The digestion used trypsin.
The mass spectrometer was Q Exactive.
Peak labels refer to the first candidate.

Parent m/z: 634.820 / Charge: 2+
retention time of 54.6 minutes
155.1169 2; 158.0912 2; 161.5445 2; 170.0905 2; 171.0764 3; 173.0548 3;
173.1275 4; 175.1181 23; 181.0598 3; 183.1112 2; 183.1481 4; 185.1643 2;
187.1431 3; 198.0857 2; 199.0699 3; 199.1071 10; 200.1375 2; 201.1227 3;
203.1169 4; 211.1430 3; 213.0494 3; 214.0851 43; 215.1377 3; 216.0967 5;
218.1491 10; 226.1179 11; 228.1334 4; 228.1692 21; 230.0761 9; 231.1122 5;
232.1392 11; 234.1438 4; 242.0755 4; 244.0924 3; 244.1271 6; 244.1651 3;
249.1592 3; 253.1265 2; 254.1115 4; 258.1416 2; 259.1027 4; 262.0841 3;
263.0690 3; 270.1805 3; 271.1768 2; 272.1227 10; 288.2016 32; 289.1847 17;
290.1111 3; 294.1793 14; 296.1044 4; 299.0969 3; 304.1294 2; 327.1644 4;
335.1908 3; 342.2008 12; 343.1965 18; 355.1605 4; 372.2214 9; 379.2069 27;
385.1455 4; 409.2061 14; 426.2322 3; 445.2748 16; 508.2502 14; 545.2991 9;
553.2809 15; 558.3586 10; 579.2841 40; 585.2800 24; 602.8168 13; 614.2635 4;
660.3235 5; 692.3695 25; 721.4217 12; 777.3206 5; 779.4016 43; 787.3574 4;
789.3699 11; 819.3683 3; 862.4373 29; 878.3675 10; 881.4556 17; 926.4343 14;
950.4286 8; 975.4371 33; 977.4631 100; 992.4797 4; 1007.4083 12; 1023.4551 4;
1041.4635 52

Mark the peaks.
- y1 +R, 175.12
- y2 +G, 232.14
- y3 +F, 379.21
- y4 +E, 508.25
- y5 +A, 579.28
- y6 +L, 692.37
- y7 +S, 779.40
- y8 +M[Oxidation], 926.43
- y9 +D, 1041.46
- y10++ +K, 585.28
- b2 +VK, 228.17
- b3 +D, 343.20
- y1-NH3, 158.09
- y8-CH4SO, 862.44
- y9-CH4SO, 977.46
- y9-H2O, 1023.46
- y10-CH4SO++, 553.28
- b2-NH3, 211.14
- b4-CH4SO, 426.23
- prec-CH4SO++, 602.82

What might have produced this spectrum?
{"VKDM[Oxidation]SLAEFGR": "very strong, 99%"}

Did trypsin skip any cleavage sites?
missed=1; after K2.

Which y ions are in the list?
y1, y2, y3, y4, y5, y6, y7, y8, y9 and y10.